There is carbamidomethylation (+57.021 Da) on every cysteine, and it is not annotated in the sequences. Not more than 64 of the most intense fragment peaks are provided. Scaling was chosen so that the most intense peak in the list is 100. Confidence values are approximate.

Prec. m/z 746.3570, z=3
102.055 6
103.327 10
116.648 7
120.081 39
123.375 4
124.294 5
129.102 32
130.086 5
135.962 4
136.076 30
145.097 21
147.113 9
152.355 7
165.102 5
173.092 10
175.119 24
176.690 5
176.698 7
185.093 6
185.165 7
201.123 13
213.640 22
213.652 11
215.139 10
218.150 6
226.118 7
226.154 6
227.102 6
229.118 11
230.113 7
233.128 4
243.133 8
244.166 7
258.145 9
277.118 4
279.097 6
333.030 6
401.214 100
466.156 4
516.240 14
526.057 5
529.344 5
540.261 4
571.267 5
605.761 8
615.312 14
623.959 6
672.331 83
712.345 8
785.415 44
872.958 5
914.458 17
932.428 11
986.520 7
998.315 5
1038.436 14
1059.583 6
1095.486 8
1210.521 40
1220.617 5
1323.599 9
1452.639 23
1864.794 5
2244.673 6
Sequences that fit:
- TAGTMHIGYYDLELGVDPER | 99%
Modified residues: none; Molecular formula: C98H149N25O33S; Monoisotopic mass: 2236.0470 Da; Intensity explained: 62%; Backbone bonds with an ion: 13 of 19; Protein match: Mammalian ependymin-related protein 1 (EPDR1, A0A2B4S3F7); Position in protein: 166-185; Order not shown by the fragments: T1-A2, T4-I7, G8-Y9, P18-E19
Fragment ions: 401.214 (y3); 672.331 (y6); 785.415 (y7); 1210.521 (b11); 136.076 (Imm-Y); 175.119 (y1); 1452.639 (b13); 145.097 (a2); 914.458 (y8); 615.312 (y5); 516.240 (y4); 201.123 (DL-CO internal); 229.118 (DL internal); 932.428 (b9); 173.092 (b2); 215.139 (LE-CO internal); 1323.599 (b12); 605.761 (b11^2+); 1095.486 (b10); 243.133 (LE internal); 712.345 (b7); 230.113 (b3); 279.097 (YD internal); 102.055 (Imm-E); 227.102 (PE internal)

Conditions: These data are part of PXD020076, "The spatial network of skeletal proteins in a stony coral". The sample analysed here came from Stylophora pistillata. Conditions of this sample: material: skeleton (cleaned skeletal powder); treatment: BS3 cross-linking; extract: EDTA-soluble skeletal organic matrix. Proteins were digested with trypsin. Mass spectrometer used: Q Exactive HF.